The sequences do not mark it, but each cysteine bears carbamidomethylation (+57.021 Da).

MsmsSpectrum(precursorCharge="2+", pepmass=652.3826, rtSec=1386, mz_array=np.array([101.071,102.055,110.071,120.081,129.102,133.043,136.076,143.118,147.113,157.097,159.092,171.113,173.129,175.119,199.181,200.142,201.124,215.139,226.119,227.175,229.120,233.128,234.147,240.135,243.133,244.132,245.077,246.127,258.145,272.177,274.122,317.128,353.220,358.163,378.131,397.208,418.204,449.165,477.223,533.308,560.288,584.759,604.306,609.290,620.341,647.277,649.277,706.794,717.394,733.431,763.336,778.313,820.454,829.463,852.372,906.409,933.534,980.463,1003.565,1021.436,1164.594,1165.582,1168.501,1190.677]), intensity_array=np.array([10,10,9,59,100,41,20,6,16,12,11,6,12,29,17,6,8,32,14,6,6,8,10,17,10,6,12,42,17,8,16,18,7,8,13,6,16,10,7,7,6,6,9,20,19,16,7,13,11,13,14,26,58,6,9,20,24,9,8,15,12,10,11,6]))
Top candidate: IGSLLSISGTVTR (0.99)
Mods: none
Formula: C56H102N16O19
Precursor mass error: -0.1 ppm
Explained intensity: 19%
Bonds covered: 8 of 12
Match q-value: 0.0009
Source protein: DNA replication licensing factor MCM6 (MCM6, P53091)
Taxon: Saccharomyces cerevisiae
Observed mass: 1302.751 Da
Order not fixed by the main ion series: S6-I7, G9-T12
Assigned peaks: a2 (143.118), b2 (171.113), y1 (175.119), b3-H2O (240.135), b3 (258.145), b4-H2O (353.220), y5 (533.308), y6 (620.341), y8 (820.454), y9 (933.534), y12 (1190.677)

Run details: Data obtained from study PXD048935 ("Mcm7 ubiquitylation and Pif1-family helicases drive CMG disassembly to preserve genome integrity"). The sample was prepared from Saccharomyces cerevisiae. Recorded for this sample: strain: W303 background; material: cell extract immunoprecipitate; time: mid S-phase; extract: IgG immunoprecipitation, gel lane cut into 40 slices. The digestion used trypsin. Acquisition instrument: Orbitrap Exploris 480.